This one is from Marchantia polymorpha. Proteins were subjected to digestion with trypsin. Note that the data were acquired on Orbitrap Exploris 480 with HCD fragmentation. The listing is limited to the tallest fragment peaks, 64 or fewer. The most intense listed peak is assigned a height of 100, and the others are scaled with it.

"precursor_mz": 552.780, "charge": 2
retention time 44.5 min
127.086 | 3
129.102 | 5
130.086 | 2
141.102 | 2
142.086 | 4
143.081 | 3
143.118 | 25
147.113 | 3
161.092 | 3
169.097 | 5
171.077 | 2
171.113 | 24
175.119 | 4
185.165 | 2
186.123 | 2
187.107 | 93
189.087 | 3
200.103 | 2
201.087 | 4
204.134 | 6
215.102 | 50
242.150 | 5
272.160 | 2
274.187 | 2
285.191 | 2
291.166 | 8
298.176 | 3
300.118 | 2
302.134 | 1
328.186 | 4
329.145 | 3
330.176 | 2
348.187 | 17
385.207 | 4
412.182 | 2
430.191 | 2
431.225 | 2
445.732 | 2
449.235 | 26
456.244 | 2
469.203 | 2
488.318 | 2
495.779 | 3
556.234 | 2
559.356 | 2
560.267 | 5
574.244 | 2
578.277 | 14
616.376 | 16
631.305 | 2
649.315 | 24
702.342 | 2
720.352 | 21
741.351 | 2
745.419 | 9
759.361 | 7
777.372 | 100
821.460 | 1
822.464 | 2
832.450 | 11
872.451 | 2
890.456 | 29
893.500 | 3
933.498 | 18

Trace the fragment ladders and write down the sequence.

With a charge of 2+, the precursor at m/z 552.780 amounts to 1103.545 Da as a neutral molecule.

Reading from the C-terminal end, the y series starts at water plus a proton (19.018):
y1 147.113: +128.095 = K
y2 204.134: +57.021 = G
y3 291.166: +87.032 = S
y4 348.187: +57.021 = G
y5 449.235: +101.048 = T
y6 578.277: +129.042 = E
y7 649.315: +71.038 = A
y8 720.352: +71.037 = A
y9 777.372: +57.020 = G
y10 890.456: +113.084 = L/I
Step from the last y ion to MH+: 214.10 = possibly D + V

The b series goes from the N-terminus, and its starting value is a proton (1.007):
b2 215.102: +214.095 = possibly D + V
b3 328.186: +113.084 = L/I
b4 385.207: +57.021 = G
b5 456.244: +71.037 = A

What the steps support is {214.095}LGAAETGSGK; they leave the rest open. I and L are not distinguished.

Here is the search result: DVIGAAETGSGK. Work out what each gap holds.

214.095 Da is DV, whose residues add up to 214.095.
The whole peptide comes to 1103.546 Da, against 1103.545 measured.

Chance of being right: 0.99
Assignments:
  147.113 y1 +K
  204.134 y2 +G
  291.166 y3 +S
  348.187 y4 +G
  449.235 y5 +T
  578.277 y6 +E
  649.315 y7 +A
  720.352 y8 +A
  777.372 y9 +G
  890.456 y10 +I
  445.732 y10^2+
  215.102 b2 +DV
  328.186 b3 +I
  385.207 b4 +G
  456.244 b5 +A
  129.102 y1-H2O
  130.086 y1-NH3
  186.123 y2-H2O
  330.176 y4-H2O
  431.225 y5-H2O
  560.267 y6-H2O
  631.305 y7-H2O
  702.342 y8-H2O
  759.361 y9-H2O
  872.451 y10-H2O
  187.107 a2
  143.081 int(AA)
  143.118 int(IG-CO)
  171.113 int(IG)
  200.103 int(GAA)
  201.087 int(AE)
  242.150 int(IGA)
  302.134 int(AET)
  329.145 int(GAAE)